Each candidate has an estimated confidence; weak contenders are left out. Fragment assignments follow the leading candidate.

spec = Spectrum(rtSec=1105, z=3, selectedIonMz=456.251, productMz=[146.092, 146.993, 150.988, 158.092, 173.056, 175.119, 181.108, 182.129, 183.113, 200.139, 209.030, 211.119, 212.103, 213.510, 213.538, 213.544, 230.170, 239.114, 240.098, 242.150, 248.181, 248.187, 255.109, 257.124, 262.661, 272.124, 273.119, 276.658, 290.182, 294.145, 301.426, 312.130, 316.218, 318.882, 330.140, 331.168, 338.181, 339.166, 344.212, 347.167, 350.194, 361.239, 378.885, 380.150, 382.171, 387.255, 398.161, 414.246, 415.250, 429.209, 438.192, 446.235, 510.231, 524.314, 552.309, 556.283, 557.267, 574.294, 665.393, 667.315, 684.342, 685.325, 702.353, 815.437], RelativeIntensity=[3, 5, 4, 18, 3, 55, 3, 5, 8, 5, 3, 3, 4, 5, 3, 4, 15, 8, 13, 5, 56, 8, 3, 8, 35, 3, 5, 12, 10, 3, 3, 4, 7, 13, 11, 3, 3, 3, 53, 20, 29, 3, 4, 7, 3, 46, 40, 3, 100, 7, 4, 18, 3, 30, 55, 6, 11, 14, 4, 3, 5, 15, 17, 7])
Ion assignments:
y1 175.119
y3 347.167
y4 446.235
y5 574.294
y6 702.353
y7 815.437
b1 344.212
b2 415.250
b3 552.309
b3++ 276.658
b4 665.393
y1-NH3 158.092
y2-NH3 273.119
y3-NH3 330.140
y4-NH3 429.209
y5-H2O 556.283
y5-NH3 557.267
y6-H2O 684.342
y6-NH3 685.325
a1 316.218
a2 387.255
a3 524.314
int. GD 173.056
int. IQ 242.150
int. QQ 257.124
int. VGD 272.124
whole tag 230.170
Leading candidate: (+229.16)-NAHIQQVGDR [0.99]
PTMs: a TMT 6/10/11-plex tag on the N-terminus | Chemical formula: C54[13C]4H96N19[15N]O18 | Cleavages seen: 8 of 9 | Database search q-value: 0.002 | Specificity: one end was not made by the enzyme

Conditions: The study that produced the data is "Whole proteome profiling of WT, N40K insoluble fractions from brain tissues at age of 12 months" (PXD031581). Organism(s): Mus musculus. Sample conditions: run type: fraction series; material: hippocampus; time: 12 months of age; extract: RIPA-insoluble fraction (8 M urea, 2% SDS); tmt mix: wild type and N40K transgenic; fraction: 29. The digesting enzyme was trypsin. MS2 spectra: HCD, acquired on Q Exactive HF.